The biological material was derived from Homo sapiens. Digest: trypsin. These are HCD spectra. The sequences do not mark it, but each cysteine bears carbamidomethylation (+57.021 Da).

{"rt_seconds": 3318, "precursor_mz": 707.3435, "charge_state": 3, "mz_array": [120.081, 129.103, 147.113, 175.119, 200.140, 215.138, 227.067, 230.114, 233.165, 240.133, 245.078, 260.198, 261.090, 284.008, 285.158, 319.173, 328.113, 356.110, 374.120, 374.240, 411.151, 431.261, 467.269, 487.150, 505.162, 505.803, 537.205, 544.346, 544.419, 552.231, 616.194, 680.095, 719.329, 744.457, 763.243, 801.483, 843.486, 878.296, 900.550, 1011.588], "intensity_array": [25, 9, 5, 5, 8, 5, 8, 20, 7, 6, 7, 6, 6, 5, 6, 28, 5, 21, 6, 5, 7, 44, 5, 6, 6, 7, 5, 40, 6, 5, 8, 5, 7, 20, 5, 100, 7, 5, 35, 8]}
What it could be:
1. EDEMEEN[Deamidated]LTQVGSILGNLK | possible
2. EDEMEENLTQVGSILGNLK as its M+1 isotope | unlikely
3. EDEMEENLTQ[Deamidated]VGSILGNLK | unlikely
Organism: Homo sapiens; Measured neutral mass: 2119.009 Da
Peak annotations (first sequence):
| m/z | ion |
|---|---|
| 129.103 | y1-H2O |
| 147.113 | y1 |
| 215.138 | internal-LT |
| 227.067 | b2-H2O |
| 230.114 | internal-TQ |
| 245.078 | b2 |
| 260.198 | y2 |
| 261.090 | internal-EM |
| 285.158 | internal-QVG |
| 356.110 | b3-H2O |
| 374.120 | b3 |
| 374.240 | y3 |
| 431.261 | y4 |
| 487.150 | b4-H2O |
| 505.162 | b4 |
| 505.803 | y10-H2O 2+ |
| 544.346 | y5 |
| 616.194 | b5-H2O |
| 744.457 | y7 |
| 763.243 | b6 |
| 801.483 | y8 |
| 900.550 | y9 |
| 1011.588 | y10-NH3 |